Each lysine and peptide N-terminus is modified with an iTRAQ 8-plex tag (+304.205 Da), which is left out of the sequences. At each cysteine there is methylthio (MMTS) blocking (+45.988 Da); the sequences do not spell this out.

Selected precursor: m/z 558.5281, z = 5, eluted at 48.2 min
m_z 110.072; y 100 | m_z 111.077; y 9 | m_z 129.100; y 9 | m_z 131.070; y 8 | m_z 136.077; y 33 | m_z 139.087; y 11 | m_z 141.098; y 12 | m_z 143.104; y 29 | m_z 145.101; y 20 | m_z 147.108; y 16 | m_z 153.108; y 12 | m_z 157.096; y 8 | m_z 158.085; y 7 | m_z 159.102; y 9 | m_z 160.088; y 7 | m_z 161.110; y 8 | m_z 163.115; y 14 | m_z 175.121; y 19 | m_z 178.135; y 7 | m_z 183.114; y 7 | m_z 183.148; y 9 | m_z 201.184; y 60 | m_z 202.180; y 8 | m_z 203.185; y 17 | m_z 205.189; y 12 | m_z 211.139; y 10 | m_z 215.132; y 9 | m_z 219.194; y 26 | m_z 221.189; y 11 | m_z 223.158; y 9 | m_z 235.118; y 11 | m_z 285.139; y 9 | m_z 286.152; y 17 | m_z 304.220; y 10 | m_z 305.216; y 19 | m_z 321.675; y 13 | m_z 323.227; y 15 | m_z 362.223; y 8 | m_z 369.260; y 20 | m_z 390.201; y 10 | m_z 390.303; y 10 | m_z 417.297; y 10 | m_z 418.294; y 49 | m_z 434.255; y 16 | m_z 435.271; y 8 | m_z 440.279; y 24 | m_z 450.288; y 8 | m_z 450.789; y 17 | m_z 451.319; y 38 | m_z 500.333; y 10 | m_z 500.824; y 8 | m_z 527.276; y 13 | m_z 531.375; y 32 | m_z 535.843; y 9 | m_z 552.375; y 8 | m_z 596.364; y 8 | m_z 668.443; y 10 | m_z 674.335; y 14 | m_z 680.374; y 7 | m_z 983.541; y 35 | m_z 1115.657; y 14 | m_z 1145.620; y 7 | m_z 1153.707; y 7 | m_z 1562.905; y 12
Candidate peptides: {"KYVATLGVEVHPLVFHTNR": "90%"}
Mods: only the fixed ones
Elemental formula: C115[13C]14H206N34[15N]2O32
Cleavages seen: 8 of 18
Order not shown by the fragments: T5-H11, P12-V14, H16-N18
Peak identities:
110.072  imm H
111.077  imm H isotope
136.077  imm Y
175.121  y1
369.260  b1^2+
450.789  b2^2+
500.333  b3^2+
527.276  y4
535.843  b4^2+
674.335  y5
983.541  y8
1153.707  b5-H2O

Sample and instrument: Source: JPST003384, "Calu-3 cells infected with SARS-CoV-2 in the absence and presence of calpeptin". The specimen is from Homo sapiens. The proteins underwent trypsin digestion. Measurements were performed with TripleTOF 5600 as the instrument.